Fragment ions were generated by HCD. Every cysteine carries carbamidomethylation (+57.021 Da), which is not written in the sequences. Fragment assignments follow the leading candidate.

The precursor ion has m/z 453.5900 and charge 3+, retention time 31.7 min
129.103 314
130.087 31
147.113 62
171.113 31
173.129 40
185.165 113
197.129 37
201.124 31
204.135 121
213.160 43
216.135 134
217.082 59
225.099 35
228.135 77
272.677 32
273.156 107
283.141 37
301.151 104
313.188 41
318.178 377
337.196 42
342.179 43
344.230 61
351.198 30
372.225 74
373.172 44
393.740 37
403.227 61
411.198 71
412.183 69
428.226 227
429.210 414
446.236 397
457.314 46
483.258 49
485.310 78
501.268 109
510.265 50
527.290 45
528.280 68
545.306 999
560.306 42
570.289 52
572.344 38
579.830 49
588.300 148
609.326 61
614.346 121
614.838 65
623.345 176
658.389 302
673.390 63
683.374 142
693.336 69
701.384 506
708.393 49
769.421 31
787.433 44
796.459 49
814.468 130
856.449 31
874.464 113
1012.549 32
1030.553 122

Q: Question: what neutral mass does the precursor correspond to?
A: By the relation M = (m/z − 1.00728) × 3, M is 1357.748 Da.

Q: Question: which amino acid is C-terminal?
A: Lysine, K.

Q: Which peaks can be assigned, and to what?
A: 129.103 = y1-H2O+, 130.087 = y1-NH3+, 147.113 = y1+, 173.129 = a2+, 201.124 = b2+, 204.135 = y2+, 273.156 = int(SKG), 301.151 = y3-NH3+, 318.178 = y3+, 429.210 = y4-H2O+, 483.258 = b5-NH3+, 528.280 = y5-H2O+, 579.830 = y11++, 614.346 = y12-H2O++, 614.838 = y12-NH3++, 623.345 = y12++, 683.374 = b7-NH3+, 796.459 = b8-NH3+, 1012.549 = y10-H2O+, 1030.553 = y10+

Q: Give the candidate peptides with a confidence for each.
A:
1) LSKGNISLVENGK	90%

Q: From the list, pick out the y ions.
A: y1, y2, y3, y10, y11 and y12.